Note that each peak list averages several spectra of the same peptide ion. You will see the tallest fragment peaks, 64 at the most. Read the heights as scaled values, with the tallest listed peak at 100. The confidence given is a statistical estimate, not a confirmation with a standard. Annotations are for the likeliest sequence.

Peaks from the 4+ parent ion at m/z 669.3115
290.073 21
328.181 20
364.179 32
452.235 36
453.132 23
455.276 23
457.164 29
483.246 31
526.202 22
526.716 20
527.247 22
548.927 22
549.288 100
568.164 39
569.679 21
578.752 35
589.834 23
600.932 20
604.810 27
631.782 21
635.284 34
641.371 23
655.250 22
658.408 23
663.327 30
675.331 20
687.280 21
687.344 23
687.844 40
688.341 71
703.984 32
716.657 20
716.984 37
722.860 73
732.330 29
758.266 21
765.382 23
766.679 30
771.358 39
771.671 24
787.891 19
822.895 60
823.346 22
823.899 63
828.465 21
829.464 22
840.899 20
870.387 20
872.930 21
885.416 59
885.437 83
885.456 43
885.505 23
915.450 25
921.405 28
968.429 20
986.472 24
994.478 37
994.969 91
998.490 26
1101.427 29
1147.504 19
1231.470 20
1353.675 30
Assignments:
* 635.284 = y6
* 885.437 = y8 +LH
* 998.490 = y9 +I
* 549.288 = y10^2 +V
* 687.344 = y12^2 +FE
* 722.860 = y13^2 +A
* 822.895 = y15^2 +AE
* 548.927 = y15^3
* 994.478 = y18^2 +EDV
* 663.327 = y18^3
* 716.657 = y19^3 +C[Carbamidomethyl]
* 364.179 = b3 +SYL
* 527.247 = b4 +Y
* 687.280 = b5 +C[Carbamidomethyl]
* 1101.427 = b9
* 604.810 = y11-H2O^2
* 453.132 = int(YC[Carbamidomethyl]E)
* 455.276 = int(EVIL)
* 568.164 = int(YC[Carbamidomethyl]ED)
* 716.984 = y19^3+i
Hits:
  SYLYC[Carbamidomethyl]EDVAEAFEVILHHGEVGH [99%]
Modified residues: carbamidomethylation on C5 | Cleavages seen: 11 of 22

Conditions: Material from Zea mays was analysed. Precursor fragmentation: CID.